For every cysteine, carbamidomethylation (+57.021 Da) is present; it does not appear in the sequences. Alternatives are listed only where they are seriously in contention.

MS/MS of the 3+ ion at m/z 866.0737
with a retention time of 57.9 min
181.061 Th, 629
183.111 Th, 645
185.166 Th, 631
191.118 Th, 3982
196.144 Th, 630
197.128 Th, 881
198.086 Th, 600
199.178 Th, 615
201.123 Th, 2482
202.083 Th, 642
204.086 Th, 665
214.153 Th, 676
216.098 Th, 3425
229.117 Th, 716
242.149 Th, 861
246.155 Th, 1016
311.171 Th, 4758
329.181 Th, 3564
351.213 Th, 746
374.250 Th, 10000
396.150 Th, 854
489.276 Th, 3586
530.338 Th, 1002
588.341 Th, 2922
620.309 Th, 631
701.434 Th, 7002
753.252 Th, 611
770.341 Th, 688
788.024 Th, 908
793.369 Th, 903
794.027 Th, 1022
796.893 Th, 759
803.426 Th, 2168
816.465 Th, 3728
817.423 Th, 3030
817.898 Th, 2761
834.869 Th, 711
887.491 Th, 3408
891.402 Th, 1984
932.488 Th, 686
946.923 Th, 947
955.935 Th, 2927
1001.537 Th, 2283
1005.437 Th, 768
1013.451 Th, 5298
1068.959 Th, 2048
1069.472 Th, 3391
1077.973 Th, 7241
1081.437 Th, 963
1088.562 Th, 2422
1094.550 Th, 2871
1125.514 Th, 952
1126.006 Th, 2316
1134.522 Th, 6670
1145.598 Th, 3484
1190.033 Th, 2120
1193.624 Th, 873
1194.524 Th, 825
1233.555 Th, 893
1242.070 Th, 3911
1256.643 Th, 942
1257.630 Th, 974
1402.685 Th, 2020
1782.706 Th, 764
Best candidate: ISQLEDELEDEQGSNADLVDKAR with a sodium ion in place of a proton (+21.982 Da) (unlocalised) (0.90)
Protein's organism: Dreissena polymorpha; Measured neutral mass: 2595.199 Da
Fragment ions: 374.250 y3; 1077.973 y19(2+); 701.434 y6; 1134.522 y20(2+); 1013.451 y18(2+); 311.171 b3-18; 1242.070 y22(2+); 816.465 y7; 489.276 y4; 329.181 b3; 1145.598 y11; 216.098 internal SQ; 887.491 y8; 1069.472 y19-17(2+); 955.935 y17(2+); 588.341 y5; 201.123 b2; 1088.562 y10; 1126.006 y20-17(2+); 1001.537 y9; 1190.033 y21-17(2+); 1068.959 y19-18(2+); 1402.685 y13; 891.402 y16(2+); 246.155 y2; 1125.514 y20-18(2+); 946.923 y17-18(2+); 1256.643 y12-17; 1233.555 y22-17(2+); 242.149 internal QL; 1194.524 b10; 351.213 y6(2+); 229.117 internal DL; 834.869 y15(2+); 770.341 y14(2+); 214.153 internal QL-28; 183.111 b2-18; 202.083 internal SN; 198.086 internal SQ-18

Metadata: The sample was obtained from Dreissena polymorpha. Proteins were subjected to digestion with trypsin. Measured on Q Exactive.